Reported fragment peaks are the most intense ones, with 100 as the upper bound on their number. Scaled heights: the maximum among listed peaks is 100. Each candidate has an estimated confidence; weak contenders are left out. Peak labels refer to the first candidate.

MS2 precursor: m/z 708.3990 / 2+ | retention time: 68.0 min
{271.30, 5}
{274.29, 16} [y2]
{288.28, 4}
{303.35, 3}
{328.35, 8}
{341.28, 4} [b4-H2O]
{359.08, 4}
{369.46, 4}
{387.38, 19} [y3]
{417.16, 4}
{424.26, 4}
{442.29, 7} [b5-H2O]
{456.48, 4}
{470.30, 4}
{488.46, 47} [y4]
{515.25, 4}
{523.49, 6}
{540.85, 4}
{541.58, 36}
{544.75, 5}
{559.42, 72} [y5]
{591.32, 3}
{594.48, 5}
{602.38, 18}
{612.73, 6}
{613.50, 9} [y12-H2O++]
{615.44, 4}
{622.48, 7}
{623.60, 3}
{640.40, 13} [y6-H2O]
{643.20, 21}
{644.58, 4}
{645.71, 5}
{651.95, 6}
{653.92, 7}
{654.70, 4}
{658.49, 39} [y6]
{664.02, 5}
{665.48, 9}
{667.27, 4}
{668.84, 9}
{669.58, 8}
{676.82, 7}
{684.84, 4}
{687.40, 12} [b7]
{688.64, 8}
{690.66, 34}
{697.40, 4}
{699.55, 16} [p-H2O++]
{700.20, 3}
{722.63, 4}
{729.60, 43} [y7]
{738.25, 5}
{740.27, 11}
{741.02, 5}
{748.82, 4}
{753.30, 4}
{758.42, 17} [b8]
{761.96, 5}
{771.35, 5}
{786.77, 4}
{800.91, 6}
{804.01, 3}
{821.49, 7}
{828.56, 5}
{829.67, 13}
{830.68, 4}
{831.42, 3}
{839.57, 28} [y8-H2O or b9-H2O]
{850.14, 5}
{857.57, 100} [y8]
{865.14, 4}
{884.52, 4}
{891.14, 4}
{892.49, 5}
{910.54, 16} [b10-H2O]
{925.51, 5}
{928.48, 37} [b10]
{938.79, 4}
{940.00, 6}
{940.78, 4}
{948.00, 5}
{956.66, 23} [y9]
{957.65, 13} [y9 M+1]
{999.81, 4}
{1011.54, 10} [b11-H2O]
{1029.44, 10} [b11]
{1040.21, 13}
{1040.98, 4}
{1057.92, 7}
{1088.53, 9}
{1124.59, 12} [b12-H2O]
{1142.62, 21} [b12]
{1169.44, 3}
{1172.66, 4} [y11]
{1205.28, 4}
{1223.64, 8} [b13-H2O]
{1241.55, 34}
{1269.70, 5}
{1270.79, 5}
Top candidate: ATADTVQAVATLVR [confident]
Modified residues: none
Elemental formula: C60H106N18O21
Theoretical neutral mass: 1414.7780 Da
Matched intensity: 54%
Stretches of unproven order: A1-A3, D4-T5, V13-R14

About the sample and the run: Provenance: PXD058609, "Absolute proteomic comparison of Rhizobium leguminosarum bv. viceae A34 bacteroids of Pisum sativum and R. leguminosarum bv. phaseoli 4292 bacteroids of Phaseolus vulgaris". Recorded for this sample: material: root nodule bacteroids. The digest was prepared with trypsin. Setup: LTQ Orbitrap, CID. The fragment scans are low resolution (about ±0.5 m/z).